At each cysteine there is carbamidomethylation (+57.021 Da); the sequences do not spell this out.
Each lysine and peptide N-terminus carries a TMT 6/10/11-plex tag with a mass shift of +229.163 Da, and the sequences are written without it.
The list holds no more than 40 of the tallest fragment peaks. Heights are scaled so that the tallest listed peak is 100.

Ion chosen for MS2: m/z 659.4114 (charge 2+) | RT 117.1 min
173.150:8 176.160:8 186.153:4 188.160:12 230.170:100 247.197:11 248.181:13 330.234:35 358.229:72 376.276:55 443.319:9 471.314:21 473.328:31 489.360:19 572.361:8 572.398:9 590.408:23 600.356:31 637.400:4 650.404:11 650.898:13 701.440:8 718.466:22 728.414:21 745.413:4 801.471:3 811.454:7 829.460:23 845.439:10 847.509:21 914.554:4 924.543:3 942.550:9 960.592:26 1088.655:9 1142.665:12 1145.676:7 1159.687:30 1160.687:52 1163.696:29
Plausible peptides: {"QLEQTLK": "confident"}
Formula: C53[13C]8H106N12[15N]2O17 | Calculated mass: 1316.8069 Da | Intensity explained: 69% | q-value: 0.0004 | Protein: Arfaptin-1 (ARFIP1, P53367) | Position in protein: 347-353 | Protein's organism: Homo sapiens | Order not fixed by the main ion series: none
Peak labels:
- y(1), 376.276
- y(2), 489.360
- y(3), 590.408
- y(4), 718.466
- y(5), 847.509
- y(6), 960.592
- b(1), 358.229
- b(2), 471.314
- b(3), 600.356
- b(4), 728.414
- b(5), 829.460
- b(6), 942.550
- y(3)-H2O, 572.398
- y(4)-NH3, 701.440
- b(5)-H2O, 811.454
- b(6)-H2O, 924.543
- a(1), 330.234
- a(2), 443.319
- a(3), 572.361
- a(5), 801.471
- a(6), 914.554
- parent-H2O^2, 650.404
- parent-NH3^2, 650.898
- whole tag, 230.170

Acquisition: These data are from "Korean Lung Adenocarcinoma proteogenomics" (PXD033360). Taxonomy: Homo sapiens. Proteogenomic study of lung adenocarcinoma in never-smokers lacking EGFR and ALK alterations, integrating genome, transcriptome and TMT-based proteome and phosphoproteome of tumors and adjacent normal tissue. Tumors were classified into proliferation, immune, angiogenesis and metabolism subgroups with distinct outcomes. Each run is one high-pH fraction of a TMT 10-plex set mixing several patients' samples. Sample conditions: material: lung tissue; clinical group: never-smoker lung adenocarcinoma without EGFR or ALK alteration; extract: tryptic peptides, high-pH reversed-phase fraction, global proteome; fraction: 20. Proteins were cut into peptides with trypsin. Data were collected with HCD fragmentation on Q Exactive.